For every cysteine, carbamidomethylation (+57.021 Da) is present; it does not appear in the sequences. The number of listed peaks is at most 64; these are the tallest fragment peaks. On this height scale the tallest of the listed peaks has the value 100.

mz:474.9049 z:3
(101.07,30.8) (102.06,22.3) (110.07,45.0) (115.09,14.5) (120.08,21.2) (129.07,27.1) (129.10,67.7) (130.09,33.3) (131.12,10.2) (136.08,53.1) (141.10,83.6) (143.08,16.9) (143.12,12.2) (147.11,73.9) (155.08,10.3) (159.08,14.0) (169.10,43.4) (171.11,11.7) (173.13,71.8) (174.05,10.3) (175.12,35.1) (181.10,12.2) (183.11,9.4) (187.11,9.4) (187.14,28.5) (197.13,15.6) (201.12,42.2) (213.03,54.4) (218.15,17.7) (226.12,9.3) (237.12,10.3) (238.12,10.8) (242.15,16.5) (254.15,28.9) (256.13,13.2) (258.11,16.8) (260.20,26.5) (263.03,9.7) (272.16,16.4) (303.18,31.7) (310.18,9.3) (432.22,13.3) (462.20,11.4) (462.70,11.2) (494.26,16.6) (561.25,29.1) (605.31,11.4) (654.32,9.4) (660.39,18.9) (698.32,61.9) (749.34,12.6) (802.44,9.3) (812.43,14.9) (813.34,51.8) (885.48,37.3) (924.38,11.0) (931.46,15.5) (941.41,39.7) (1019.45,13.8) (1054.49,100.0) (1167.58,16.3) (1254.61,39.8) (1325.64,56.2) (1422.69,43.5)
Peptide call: PASILQDHEEQR
Confidence in the match: 99%
PTMs: none | Precursor mass error: +2.1 ppm | Bond coverage: 10 of 11 | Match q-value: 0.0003
Labelled peaks: imm(Q) 101.07, imm(E) 102.06, imm(H) 110.07, a2 141.10, int(AS) 159.08, b2 169.10, int(SI-CO) 173.13, y1 175.12, int(SI-H2O) 183.11, int(SI) 201.12, b3-H2O 238.12, int(LQ) 242.15, int(ASI-H2O) 254.15, b3 256.13, int(EQ) 258.11, int(ASI) 272.16, y2 303.18, y3 432.22, y7-H2O++ 462.20, y7-NH3++ 462.70, y11-H2O++ 654.32, y5 698.32, y6 813.34, y7-NH3 924.38, y7 941.41, y8 1054.49, y9 1167.58, y10 1254.61, y11 1325.64, precursor 1422.69

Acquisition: Material from Danio rerio was analysed. The sample: material: larval heads. The digest was prepared with trypsin. Spectrometer: Q Exactive. Fragment peaks have been charge-reduced to 1+ wherever their charge could be determined.